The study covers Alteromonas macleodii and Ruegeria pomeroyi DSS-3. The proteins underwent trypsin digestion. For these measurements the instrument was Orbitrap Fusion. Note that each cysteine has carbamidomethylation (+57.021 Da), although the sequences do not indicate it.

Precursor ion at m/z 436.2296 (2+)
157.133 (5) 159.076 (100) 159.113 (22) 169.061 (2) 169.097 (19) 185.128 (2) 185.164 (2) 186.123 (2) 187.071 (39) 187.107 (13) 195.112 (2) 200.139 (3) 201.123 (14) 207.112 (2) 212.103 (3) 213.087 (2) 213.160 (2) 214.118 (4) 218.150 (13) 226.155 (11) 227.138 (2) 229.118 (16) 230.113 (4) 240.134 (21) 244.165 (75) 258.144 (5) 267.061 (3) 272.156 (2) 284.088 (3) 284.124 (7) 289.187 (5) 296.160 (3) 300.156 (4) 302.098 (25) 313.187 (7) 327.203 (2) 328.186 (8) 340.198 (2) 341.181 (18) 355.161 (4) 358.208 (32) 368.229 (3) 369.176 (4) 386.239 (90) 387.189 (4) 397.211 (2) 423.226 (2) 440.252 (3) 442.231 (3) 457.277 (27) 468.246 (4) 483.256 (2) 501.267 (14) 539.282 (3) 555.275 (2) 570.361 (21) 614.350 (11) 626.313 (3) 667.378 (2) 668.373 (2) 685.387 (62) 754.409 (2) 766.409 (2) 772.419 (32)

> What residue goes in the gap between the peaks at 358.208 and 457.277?
Gap of 99.069 observed, consistent with residue mass 99.068 for valine (V).

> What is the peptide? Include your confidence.
DADLVNPK
Assignment confidence: very strong

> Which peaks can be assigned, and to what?
159.076 [a2] | 244.165 [y2] | 685.387 [y6] | 187.071 [b2] | 358.208 [y3] | 457.277 [y4] | 302.098 [b3] | 570.361 [y5] | 341.181 [y3-NH3] | 229.118 [int. DL] | 201.123 [int. DL-CO] | 226.155 [y2-H2O] | 328.186 [int. DLV] | 214.118 [int. VN] | 300.156 [int. ADL] | 212.103 [int. NP] | 440.252 [y4-NH3] | 284.088 [b3-H2O] | 442.231 [int. DLVN] | 213.160 [int. LV] | 667.378 [y6-H2O] | 185.164 [int. LV-CO] | 169.061 [b2-H2O] | 327.203 [int. LVN] | 340.198 [y3-H2O] | 186.123 [int. VN-CO] | 227.138 [y2-NH3]
Apparently also in the isolation window: VSAIDPAAK (2+), giving 187.107 [b2] | 218.150 [y2] | 258.144 [b3] | 289.187 [y3] | 386.239 [y4] | 501.267 [y5] | 614.350 [y6] | 772.419 [y8]